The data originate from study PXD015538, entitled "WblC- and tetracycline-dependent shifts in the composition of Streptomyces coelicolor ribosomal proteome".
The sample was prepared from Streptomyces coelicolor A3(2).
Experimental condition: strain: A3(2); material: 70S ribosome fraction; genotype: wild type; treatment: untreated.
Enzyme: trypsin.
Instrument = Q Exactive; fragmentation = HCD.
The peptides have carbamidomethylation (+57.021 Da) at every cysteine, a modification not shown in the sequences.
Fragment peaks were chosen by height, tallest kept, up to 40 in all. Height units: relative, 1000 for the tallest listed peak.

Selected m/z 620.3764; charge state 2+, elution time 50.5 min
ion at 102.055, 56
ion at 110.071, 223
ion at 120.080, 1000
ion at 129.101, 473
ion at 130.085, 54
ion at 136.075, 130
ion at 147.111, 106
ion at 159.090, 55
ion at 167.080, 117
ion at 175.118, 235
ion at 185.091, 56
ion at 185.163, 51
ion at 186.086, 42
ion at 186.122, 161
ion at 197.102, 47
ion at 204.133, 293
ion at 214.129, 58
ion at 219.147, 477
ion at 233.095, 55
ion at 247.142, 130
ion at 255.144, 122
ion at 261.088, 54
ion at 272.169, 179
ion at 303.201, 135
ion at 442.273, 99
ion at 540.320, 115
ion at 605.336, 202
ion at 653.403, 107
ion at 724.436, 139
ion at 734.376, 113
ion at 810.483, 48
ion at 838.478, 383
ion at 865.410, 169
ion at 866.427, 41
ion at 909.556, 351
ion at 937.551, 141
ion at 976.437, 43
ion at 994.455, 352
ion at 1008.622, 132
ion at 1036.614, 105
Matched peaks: 147.111 y1, 204.133 y2, 303.201 y3, 214.129 b2, 540.320 b5, 653.403 b6, 724.436 b7, 838.478 b8, 937.551 b9, 1036.614 b10, 129.101 y1-H2O, 130.085 y1-NH3, 186.122 y2-H2O, 197.102 b2-NH3, 810.483 a8, 909.556 a9, 1008.622 a10
Likeliest peptide: GRLNVLANVVGK 99%
Mods: none
Formula: C54H98N18O15
Mass error: -6.2 ppm
Cleavages seen: 8 of 11
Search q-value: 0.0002
Protein match: Multifunctional 2-oxoglutarate metabolism enzyme (SCO5281, Q9FBR4)
Protein's organism: Streptomyces coelicolor
Observed mass: 1238.738 Da